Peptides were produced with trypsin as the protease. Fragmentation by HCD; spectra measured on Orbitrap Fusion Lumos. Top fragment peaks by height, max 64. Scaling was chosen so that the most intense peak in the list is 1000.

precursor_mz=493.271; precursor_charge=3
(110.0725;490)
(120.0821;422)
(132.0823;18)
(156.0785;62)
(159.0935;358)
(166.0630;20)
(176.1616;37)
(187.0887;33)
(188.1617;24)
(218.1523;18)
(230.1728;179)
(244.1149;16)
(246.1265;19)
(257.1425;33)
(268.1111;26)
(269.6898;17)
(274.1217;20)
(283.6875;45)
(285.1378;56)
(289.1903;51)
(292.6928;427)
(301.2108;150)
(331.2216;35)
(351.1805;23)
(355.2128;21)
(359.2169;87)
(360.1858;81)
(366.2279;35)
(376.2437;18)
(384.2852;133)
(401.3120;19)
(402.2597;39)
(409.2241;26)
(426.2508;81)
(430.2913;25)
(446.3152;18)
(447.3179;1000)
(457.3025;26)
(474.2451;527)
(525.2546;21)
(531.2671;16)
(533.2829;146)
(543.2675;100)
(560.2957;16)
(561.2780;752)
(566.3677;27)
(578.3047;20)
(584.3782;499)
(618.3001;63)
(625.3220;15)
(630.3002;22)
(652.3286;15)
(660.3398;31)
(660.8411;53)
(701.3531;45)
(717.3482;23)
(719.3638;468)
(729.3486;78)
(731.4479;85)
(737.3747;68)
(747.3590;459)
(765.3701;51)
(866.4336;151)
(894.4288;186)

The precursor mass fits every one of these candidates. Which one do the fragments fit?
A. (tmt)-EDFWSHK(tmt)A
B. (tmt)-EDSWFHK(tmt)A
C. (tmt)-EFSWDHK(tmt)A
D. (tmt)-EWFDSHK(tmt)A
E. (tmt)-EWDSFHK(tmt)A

B

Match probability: 0.99
Peaks accounted for: 447.3179 = y(2); 584.3782 = y(3); 292.6928 = y(3)++; 731.4479 = y(4); 366.2279 = y(4)++; 560.2957 = y(7)++; 359.2169 = b(1); 474.2451 = b(2); 561.2780 = b(3); 747.3590 = b(4); 894.4288 = b(5); 430.2913 = y(2)-NH3; 566.3677 = y(3)-H2O; 543.2675 = b(3)-H2O; 729.3486 = b(4)-H2O; 331.2216 = a(1); 533.2829 = a(3); 719.3638 = a(4); 866.4336 = a(5); 246.1265 = internal SW-CO; 257.1425 = internal FH-CO; 274.1217 = internal SW; 285.1378 = internal FH; 110.0725 = Imm-H; 120.0821 = Imm-F; 159.0935 = Imm-W; 230.1728 = intact tag